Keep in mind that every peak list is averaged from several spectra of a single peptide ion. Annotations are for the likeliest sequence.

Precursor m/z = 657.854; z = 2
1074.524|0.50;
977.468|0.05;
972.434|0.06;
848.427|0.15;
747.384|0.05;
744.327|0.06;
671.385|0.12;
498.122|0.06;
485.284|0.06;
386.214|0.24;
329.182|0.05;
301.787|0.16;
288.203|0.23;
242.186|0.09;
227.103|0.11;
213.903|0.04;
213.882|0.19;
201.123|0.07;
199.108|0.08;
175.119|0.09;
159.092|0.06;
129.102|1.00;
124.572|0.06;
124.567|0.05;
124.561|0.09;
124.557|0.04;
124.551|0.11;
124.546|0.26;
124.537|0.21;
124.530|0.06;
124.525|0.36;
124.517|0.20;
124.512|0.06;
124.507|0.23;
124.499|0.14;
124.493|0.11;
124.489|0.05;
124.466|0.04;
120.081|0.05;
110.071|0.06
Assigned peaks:
y1 +R: 175.119
y4 +PGG: 386.214
y5 +V: 485.284
y7 +SV: 671.385
b2 +LS: 201.123
Top hit: LSGTGDLSVVPGGR (prob. 90%)
Formula: C55H95N17O20; Explained intensity: 10%; Bonds covered: 5 of 13; Order not shown by the fragments: L1-S2, G3-L7, S8-V9, P11-G13

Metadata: Origin (species): Escherichia coli. Fragment ions were generated by HCD.